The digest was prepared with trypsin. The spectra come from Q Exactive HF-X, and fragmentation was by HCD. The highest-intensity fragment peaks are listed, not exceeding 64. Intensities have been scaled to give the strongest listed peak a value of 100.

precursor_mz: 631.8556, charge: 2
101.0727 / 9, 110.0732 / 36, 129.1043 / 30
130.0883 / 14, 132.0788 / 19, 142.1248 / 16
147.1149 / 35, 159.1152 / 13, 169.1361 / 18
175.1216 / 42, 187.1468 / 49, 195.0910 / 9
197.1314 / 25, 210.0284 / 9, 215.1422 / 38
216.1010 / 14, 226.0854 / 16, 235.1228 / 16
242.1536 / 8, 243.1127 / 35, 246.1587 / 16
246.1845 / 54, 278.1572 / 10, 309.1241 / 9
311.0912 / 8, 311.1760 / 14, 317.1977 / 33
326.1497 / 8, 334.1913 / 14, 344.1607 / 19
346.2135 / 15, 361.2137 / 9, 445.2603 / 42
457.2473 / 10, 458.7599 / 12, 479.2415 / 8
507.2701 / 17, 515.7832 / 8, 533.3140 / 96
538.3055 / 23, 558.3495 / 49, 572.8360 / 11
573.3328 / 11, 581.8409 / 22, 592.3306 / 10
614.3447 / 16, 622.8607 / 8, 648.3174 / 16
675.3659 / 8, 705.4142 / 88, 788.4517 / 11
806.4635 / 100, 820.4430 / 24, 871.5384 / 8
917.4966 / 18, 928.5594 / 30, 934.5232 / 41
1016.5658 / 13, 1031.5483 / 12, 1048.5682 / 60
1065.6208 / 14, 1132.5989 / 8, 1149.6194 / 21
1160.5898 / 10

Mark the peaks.
806.46 [y_7], 705.41 [y_6], 1048.57 [y_9], 558.35 [y_5], 187.15 [a_2], 175.12 [y_1], 445.26 [y_4], 934.52 [y_8], 215.14 [b_2], 243.11 [internal-NQ], 317.20 [y_3], 197.13 [b_2-H2O], 1149.62 [y_10], 344.16 [internal-TNQ], 917.50 [y_8-NH3], 246.16 [y_2], 311.18 [b_3-H2O], 216.10 [internal-TN], 1031.55 [y_9-NH3], 458.76 [y_8-H2O 2+], 788.45 [y_7-H2O], 457.25 [b_4], 101.07 [immonium Q], 515.78 [y_9-H2O 2+], 326.15 [internal-TNQ-H2O], 1132.60 [y_10-NH3], 242.15 [internal-LQ]

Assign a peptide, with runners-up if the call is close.
  ITNQTFLQAAR	confident
Looks chimeric with: VPHGGGGIILDVK/2 at m/z 631.38, with 147.11 [y_1], 246.18 [y_2], 334.19 [b_3], 361.21 [y_3], 675.37 [b_8], 871.54 [y_9], 928.56 [y_10], 1016.57 [b_11], 1065.62 [y_11]